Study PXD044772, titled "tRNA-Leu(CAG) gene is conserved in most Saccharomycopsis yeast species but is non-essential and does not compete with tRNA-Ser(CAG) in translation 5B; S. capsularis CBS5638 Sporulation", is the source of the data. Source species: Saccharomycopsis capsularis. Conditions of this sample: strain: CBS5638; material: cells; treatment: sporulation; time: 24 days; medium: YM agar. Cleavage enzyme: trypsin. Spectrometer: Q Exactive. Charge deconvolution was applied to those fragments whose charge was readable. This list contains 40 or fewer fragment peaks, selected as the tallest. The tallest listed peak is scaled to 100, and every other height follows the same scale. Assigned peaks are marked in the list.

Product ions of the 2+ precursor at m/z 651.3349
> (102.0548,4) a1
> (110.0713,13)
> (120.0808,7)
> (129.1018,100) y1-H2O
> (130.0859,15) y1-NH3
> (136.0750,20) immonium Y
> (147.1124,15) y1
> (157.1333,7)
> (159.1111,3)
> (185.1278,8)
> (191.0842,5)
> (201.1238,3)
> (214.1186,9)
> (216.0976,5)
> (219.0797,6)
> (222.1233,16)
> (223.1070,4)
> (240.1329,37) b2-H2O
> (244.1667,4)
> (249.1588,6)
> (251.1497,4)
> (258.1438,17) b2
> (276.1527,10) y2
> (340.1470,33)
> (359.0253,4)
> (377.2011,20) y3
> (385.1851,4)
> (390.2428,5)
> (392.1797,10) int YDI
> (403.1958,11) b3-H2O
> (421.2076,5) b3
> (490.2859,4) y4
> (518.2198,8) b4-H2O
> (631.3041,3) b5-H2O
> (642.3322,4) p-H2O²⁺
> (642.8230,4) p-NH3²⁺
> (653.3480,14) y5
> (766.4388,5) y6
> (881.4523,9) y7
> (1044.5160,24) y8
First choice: EKYDIYLTEK (prob. 99%)
Modifications: none
Molecular formula: C60H92N12O20
Precursor mass error: +0.1 ppm
Explained intensity: 70%
Cleavages seen: 8 of 9
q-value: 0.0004
Protein match: Saccharopine dehydrogenase [NADP(+), L-glutamate-forming] (DASC09_027070, A0AAV5QKR9)
Location: 434-443
Neutral mass: 1300.655 Da